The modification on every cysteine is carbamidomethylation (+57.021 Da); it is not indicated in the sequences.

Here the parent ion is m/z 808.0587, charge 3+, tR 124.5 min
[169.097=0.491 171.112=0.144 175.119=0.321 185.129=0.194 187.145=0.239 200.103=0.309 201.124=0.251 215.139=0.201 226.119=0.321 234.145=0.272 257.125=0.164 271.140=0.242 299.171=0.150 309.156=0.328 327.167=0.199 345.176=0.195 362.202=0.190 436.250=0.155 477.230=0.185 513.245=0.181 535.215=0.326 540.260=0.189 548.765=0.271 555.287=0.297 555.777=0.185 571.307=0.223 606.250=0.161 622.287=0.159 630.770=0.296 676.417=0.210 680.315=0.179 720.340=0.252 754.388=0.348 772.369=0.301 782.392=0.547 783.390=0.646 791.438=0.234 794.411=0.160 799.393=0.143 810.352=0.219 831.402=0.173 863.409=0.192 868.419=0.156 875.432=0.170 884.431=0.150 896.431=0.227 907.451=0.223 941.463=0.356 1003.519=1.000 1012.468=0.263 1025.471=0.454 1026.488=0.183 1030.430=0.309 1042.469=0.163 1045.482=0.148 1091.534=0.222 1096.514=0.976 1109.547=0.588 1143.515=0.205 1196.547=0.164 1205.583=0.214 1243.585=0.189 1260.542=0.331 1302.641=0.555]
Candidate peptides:
1. EPNDPAWYGLVAPAGTPDDVIN(-nh3)K | outside chance
Measured neutral mass: 2421.154 Da
Interpreted peaks:
[169.097=0.491(?) 171.112=0.144(?) 175.119=0.321(?) 185.129=0.194(?) 187.145=0.239(?) 200.103=0.309(?) 201.124=0.251(?) 215.139=0.201(?) 226.119=0.321(y2-H2O) 234.145=0.272(?) 257.125=0.164(?) 271.140=0.242(?) 299.171=0.150(?) 309.156=0.328(?) 327.167=0.199(internal-PAGT) 345.176=0.195(?) 362.202=0.190(?) 436.250=0.155(?) 477.230=0.185(?) 513.245=0.181(?) 535.215=0.326(b5-H2O) 540.260=0.189(?) 548.765=0.271(?) 555.287=0.297(y11 2+) 555.777=0.185(?) 571.307=0.223(y5) 606.250=0.161(b6-H2O) 622.287=0.159(?) 630.770=0.296(?) 676.417=0.210(?) 680.315=0.179(?) 720.340=0.252(?) 754.388=0.348(?) 772.369=0.301(?) 782.392=0.547(?) 783.390=0.646(y7) 791.438=0.234(?) 794.411=0.160(?) 799.393=0.143(?) 810.352=0.219(b7) 831.402=0.173(?) 863.409=0.192(?) 868.419=0.156(?) 875.432=0.170(?) 884.431=0.150(y8) 896.431=0.227(?) 907.451=0.223(?) 941.463=0.356(y9) 1003.519=1.000(?) 1012.468=0.263(?) 1025.471=0.454(?) 1026.488=0.183(?) 1030.430=0.309(b9) 1042.469=0.163(?) 1045.482=0.148(?) 1091.534=0.222(y11-H2O) 1096.514=0.976(?) 1109.547=0.588(y11) 1143.515=0.205(b10) 1196.547=0.164(?) 1205.583=0.214(?) 1243.585=0.189(?) 1260.542=0.331(?) 1302.641=0.555(?)]

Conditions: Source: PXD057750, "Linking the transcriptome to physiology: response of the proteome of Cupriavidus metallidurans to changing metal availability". Species sampled: Cupriavidus metallidurans CH34. Conditions of this sample: medium: Tris-buffered mineral salt medium with sodium gluconate. For digestion, trypsin was used. Fragmentation: HCD; instrument: Orbitrap Exploris 480.